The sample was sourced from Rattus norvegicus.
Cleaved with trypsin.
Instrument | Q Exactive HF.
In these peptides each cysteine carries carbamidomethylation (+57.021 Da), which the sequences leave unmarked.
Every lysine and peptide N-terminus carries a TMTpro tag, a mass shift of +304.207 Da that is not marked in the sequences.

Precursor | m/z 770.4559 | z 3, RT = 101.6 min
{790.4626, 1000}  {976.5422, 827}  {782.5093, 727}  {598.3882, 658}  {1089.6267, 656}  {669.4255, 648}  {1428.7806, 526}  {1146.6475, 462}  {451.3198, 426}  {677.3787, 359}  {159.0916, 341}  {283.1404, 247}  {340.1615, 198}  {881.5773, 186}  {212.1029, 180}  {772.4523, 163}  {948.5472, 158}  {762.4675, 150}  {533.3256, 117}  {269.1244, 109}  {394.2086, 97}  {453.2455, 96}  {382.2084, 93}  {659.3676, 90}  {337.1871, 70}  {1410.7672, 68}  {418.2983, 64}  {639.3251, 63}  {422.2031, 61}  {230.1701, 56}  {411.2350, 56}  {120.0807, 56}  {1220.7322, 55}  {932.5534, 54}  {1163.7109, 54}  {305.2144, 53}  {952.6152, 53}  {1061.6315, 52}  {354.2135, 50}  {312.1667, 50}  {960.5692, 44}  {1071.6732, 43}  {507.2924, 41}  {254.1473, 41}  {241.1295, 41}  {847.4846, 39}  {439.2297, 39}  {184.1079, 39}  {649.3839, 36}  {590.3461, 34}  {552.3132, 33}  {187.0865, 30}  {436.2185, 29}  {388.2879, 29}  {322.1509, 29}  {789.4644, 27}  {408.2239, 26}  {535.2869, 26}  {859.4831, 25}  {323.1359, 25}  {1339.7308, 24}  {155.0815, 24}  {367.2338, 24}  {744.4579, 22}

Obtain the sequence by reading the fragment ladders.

The precursor appears at m/z 770.4559 with charge 3+; its neutral mass is 2308.346 Da.

Starting from water plus a proton (19.018), the y series reads from the C-terminus:
y1 451.3198: +432.3020 = K(+304.21)
y2 598.3882: +147.0684 = F
y3 669.4255: +71.0373 = A
y4 782.5093: +113.0838 = L/I
y5 881.5773: +99.0680 = V
y6 952.6152: +71.0379 = A
y8 1163.7109: +211.0957 = a gap that could be N + P
y9 1220.7322: +57.0213 = G
Delta mass, final y ion to intact peptide (MH+): 1088.62 = a gap of unknown composition

b series read N-terminus first; origin at a proton (1.007):
b1 418.2983: +417.2910 = L/I with the terminal +304.21
b2 533.3256: +115.0273 = D
b3 590.3461: +57.0205 = G
b4 677.3787: +87.0326 = S
b5 790.4626: +113.0839 = L/I
b6 976.5422: +186.0796 = W
b7 1089.6267: +113.0845 = L/I
b8 1146.6475: +57.0208 = G
b? 1428.7806: +282.1331 = a gap of unknown composition

Together the steps give LDGSLWLG(211.0957 Da)AVLAFK, with each open stretch written as its mass. Read L as L or I.

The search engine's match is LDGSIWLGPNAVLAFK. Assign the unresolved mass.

- PN: calculated 211.096, observed 211.0957
Total: 2308.344 Da calculated, 2308.346 Da from the precursor.

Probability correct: 0.99
Fragment matches:
790.4626 b5
976.5422 b6
782.5093 y4
598.3882 y2
1089.6267 b7
669.4255 y3
1428.7806 b11
1146.6475 b8
451.3198 y1
677.3787 b4
159.0916 imm. W
283.1404 PNA internal
340.1615 GPNA internal
881.5773 y5
212.1029 PN internal
772.4523 b5-H2O
948.5472 a6
762.4675 a5
533.3256 b2
269.1244 GPN internal
382.2084 LGPN internal
659.3676 b4-H2O
1410.7672 b11-H2O
418.2983 b1
120.0807 imm. F
1220.7322 y9
1163.7109 y8
305.2144 intact tag
952.6152 y6
1061.6315 a7
184.1079 PN-CO internal
649.3839 a4
590.3461 b3
1339.7308 b10-H2O
155.0815 GP internal